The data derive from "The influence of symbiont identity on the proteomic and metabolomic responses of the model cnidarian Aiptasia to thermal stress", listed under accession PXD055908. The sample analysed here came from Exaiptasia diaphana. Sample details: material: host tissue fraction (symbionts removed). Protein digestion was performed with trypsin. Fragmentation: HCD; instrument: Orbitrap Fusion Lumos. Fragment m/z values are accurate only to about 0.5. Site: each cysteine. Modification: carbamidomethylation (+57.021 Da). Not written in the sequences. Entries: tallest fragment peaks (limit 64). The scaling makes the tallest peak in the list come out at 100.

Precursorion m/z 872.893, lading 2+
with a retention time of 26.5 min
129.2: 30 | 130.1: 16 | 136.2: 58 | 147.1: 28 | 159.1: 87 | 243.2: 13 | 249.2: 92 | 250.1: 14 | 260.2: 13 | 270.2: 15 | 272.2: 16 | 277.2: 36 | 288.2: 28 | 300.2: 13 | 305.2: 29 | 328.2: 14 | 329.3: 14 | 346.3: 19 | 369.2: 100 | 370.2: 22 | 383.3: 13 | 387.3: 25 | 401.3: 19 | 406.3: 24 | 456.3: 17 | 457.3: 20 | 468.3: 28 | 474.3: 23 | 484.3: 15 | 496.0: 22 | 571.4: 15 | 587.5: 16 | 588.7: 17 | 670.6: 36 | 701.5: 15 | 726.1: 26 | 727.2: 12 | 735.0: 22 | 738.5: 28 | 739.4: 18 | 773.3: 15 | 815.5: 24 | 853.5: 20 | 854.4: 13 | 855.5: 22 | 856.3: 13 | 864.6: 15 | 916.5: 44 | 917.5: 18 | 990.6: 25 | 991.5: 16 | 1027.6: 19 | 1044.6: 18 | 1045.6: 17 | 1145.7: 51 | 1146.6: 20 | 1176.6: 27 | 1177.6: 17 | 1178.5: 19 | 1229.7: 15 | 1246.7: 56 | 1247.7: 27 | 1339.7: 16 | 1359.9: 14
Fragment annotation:
m/z 147.1: y1 +K
m/z 305.2: y3 +GT
m/z 468.3: y4 +Y
m/z 738.5: y7 +GNV
m/z 853.5: y8 +D
m/z 990.6: y9 +H
m/z 496.0: y9 2+
m/z 1176.6: y11 +GE
m/z 1339.7: y12 +Y
m/z 670.6: y12 2+
m/z 735.0: y13 2+ +E
m/z 277.2: b2 +YI
m/z 406.3: b3 +E
m/z 1178.5: b10
m/z 129.2: y1-H2O
m/z 288.2: y3-NH3
m/z 249.2: a2
m/z 854.4: y8 13C
m/z 991.5: y9 13C
m/z 1177.6: y11 13C
Potential peptides:
1. YIEYGEHDGNVYGTK - 0.99
Molecular formula: C78H109N19O27; Bond coverage: 10 of 14; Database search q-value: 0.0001